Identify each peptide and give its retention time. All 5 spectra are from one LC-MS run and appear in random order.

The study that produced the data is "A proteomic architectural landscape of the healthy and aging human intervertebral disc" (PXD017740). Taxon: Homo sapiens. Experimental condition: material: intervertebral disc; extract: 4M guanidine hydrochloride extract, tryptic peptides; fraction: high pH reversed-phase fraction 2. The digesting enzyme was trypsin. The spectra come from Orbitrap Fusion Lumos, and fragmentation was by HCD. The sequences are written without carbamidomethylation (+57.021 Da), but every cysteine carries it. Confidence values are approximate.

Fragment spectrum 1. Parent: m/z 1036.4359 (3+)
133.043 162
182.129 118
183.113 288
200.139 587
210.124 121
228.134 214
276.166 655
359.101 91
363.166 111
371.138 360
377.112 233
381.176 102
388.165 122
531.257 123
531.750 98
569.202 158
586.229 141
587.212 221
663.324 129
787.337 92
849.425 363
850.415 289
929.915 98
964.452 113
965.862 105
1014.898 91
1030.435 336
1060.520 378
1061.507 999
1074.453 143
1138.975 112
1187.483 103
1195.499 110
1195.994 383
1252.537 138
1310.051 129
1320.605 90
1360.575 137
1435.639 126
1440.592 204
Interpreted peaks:
133.043  imm(C(cam))
200.139  a2
210.124  b2-H2O
228.134  b2
276.166  y2
359.101  internal-CTD-H2O
371.138  b3-NH3
377.112  internal-CTD
388.165  b3
531.257  y9(2+)
586.229  b5-H2O
587.212  b5-NH3
663.324  y5
849.425  y7
929.915  y16(2+)
964.452  y8
965.862  b16-NH3(2+)
1014.898  b17-H2O(2+)
1030.435  precursor-H2O(3+)
1061.507  y9
1074.453  y18(2+)
1138.975  y19(2+)
1187.483  y20-NH3(2+)
1195.994  y20(2+)
1252.537  y21(2+)
1310.051  y22(2+)
1320.605  y11
1360.575  y23(2+)
1435.639  y12
1440.592  y24(2+)
ID: QVCTDINECETGQHN(+0.98)CVPN(+0.98)SVCINTR (prob. 0.95)
Recorded at 66.5 min

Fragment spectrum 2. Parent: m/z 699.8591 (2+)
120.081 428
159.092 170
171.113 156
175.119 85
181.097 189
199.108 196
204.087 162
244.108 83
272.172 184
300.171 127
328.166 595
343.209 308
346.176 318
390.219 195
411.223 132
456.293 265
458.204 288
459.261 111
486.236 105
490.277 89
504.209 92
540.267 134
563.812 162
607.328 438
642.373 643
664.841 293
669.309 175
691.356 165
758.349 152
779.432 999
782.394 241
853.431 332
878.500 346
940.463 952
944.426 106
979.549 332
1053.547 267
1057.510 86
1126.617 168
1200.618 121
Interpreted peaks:
120.081  imm(F)
159.092  imm(W)
175.119  y1
272.172  y2
300.171  internal-WI
343.209  y3
390.219  y6(2+)
456.293  y4
490.277  y8(2+)
504.209  b5-NH3
563.812  y9(2+)
607.328  y10(2+)
642.373  y5
691.356  precursor-NH3(2+)
779.432  y6
878.500  y7
979.549  y8
1126.617  y9
ID: ANSFTVHWIAPR (prob. 0.90)
Recorded at 149.6 min

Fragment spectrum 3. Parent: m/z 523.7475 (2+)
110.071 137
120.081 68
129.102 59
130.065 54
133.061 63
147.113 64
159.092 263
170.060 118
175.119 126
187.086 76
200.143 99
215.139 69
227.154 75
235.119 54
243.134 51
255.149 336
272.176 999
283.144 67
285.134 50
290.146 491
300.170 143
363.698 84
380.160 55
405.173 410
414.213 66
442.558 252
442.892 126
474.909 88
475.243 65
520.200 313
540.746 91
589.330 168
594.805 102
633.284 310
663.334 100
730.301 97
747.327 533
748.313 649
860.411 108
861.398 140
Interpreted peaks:
159.092  imm(W)
175.119  y1
272.176  a2
290.146  y2
300.170  b2
405.173  y3
414.213  b3
520.200  y4
633.284  y5
730.301  y6-NH3
747.327  y6
860.411  y7
ID: WINLDN(+0.98)N(+0.98)R (prob. 0.99)
Recorded at 73.7 min

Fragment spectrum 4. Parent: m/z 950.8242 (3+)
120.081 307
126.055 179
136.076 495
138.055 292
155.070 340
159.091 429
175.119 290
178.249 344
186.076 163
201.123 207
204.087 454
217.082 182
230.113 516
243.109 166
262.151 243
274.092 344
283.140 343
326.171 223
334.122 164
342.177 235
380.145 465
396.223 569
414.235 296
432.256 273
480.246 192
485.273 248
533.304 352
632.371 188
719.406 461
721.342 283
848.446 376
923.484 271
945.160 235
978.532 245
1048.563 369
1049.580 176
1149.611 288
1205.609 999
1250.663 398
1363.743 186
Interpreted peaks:
136.076  imm(Y)
175.119  y1
201.123  internal-LS
217.082  b2
262.151  y2
326.171  internal-PVE
380.145  b3
432.256  y4
480.246  internal-PGPVE
533.304  y5
632.371  y6
719.406  y7
721.342  b6
848.446  y8
978.532  y19(2+)
1048.563  y10
1149.611  y11
1250.663  y12
1363.743  y13
ID: SEYLDLSSPGPVEILTTVTESVTGISR (prob. 0.99)
Recorded at 156.4 min

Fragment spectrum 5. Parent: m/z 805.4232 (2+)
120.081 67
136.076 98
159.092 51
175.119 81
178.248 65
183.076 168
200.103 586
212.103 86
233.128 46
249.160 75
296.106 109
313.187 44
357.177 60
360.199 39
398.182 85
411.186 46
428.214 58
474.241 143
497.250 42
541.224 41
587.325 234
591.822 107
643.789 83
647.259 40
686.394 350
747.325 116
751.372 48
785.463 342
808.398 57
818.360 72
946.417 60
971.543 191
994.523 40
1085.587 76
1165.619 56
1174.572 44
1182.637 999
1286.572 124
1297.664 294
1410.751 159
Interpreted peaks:
159.092  imm(W)
175.119  y1
183.076  b2-NH3
200.103  b2
212.103  internal-PN
313.187  b3
357.177  internal-QID
360.199  y3
398.182  internal-PNW
411.186  b4-NH3
428.214  b4
474.241  y4
497.250  internal-PNWV
587.325  y5
591.822  y10(2+)
686.394  y6
785.463  y7
971.543  y8
1085.587  y9
1165.619  y10-NH3
1182.637  y10
1297.664  y11
1410.751  y12
ID: AQIDPNWVVLNQGR (prob. 0.99)
Recorded at 98.4 min